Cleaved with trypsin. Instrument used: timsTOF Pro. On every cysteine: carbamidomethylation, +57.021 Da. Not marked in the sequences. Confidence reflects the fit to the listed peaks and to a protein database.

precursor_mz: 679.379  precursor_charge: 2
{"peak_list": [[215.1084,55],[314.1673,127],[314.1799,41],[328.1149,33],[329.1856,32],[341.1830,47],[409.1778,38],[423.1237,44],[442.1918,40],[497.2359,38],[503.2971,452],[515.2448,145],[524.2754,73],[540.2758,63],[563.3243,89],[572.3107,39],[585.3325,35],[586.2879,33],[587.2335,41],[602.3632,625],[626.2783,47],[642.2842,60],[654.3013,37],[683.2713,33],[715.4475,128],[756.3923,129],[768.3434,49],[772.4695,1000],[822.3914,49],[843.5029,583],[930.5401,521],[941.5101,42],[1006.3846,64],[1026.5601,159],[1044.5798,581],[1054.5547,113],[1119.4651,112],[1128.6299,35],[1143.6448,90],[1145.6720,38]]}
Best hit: DVVNSAGIVTGIGR
Estimated confidence: near certain
Could also be: n/a
PTMs: none; Molecular formula: C57H100N18O20; Share of listed intensity explained: 80%; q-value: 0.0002; Stretches of unproven order: D1-V2, T10-R14
Ion assignments:
* 314.1673 = b3
* 497.2359 = b5-H2O
* 503.2971 = y5
* 515.2448 = b5
* 563.3243 = y12-H2O^2
* 585.3325 = y6-NH3
* 586.2879 = b6
* 602.3632 = y6
* 626.2783 = b7-NH3
* 715.4475 = y7
* 756.3923 = b8
* 772.4695 = y8
* 843.5029 = y9
* 930.5401 = y10
* 1026.5601 = y11-H2O
* 1044.5798 = y11
* 1143.6448 = y12